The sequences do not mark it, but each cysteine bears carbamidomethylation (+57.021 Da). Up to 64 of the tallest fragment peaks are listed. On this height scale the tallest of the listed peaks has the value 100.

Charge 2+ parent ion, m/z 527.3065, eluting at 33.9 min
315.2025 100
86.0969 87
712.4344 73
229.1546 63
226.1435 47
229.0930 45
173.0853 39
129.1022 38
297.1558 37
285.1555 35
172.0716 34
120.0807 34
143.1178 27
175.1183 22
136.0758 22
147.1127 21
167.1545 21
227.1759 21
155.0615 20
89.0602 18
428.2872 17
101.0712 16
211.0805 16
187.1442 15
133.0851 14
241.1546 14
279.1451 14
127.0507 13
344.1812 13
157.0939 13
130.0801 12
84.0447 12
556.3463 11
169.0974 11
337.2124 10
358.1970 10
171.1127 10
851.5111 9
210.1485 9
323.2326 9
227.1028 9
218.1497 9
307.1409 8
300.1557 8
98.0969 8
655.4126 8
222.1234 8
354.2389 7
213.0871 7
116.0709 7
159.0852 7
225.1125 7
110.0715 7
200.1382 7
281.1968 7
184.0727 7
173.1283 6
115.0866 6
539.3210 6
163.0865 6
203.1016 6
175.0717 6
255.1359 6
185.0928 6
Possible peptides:
  GNGIGVQLPAK 99%
Modifications: none
Chemical formula: C46H80N14O14
Share of listed intensity explained: 44%
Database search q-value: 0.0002
Annotated peaks:
147.1127,y1
218.1497,y2
315.2025,y3
428.2872,y4
556.3463,y5
655.4126,y6
712.4344,y7
172.0716,b2
229.0930,b3
129.1022,y1-H2O
200.1382,y2-H2O
539.3210,y5-NH3
211.0805,b3-H2O
285.1555,internal-NGI
84.0447,immonium Q-NH3
86.0969,immonium L/I
101.0712,immonium Q

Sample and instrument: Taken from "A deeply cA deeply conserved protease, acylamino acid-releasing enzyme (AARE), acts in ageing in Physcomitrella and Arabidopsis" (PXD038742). The study examines the role of acylamino acid-releasing enzymes (AARE), proteases acting on oxidized proteins, in plant ageing in the moss Physcomitrella and in Arabidopsis. Proteomics here covers immunoprecipitations of Citrine-tagged PpAARE isoforms from Physcomitrella protonema to identify the tagged protein and its interaction partners, including other AARE isoforms. Recorded for this sample: organism: Physcomitrella patens. Proteins were digested with trypsin. Run on Q Exactive.